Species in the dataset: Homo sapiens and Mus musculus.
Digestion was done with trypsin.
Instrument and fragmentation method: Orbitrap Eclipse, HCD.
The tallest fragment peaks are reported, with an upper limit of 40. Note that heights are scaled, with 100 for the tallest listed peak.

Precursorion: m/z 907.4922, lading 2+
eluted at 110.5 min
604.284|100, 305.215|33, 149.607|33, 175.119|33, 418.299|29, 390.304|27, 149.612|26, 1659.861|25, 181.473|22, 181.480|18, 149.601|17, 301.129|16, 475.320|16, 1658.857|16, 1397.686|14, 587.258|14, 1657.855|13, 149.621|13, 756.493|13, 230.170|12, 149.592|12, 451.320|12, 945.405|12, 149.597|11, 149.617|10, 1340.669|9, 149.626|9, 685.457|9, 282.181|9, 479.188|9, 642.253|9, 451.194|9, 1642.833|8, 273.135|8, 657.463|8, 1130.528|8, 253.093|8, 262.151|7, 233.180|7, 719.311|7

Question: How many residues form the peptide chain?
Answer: It contains 13 residues.

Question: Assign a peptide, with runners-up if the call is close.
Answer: [TMTpro]-LGPLALPEDHYER
Confidence in the match: 0.99

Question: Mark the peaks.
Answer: y1+ (175.119); int. PLA (282.181); cleaved tag (305.215); a1+ (390.304); b1+ (418.299); b2+ (475.320); int. PEDH (479.188); y4-NH3+ (587.258); y4+ (604.284); int. PEDHY (642.253); a4+ (657.463); b4+ (685.457); y5+ (719.311); b5+ (756.493); y7+ (945.405)

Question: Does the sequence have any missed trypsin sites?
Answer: It has none.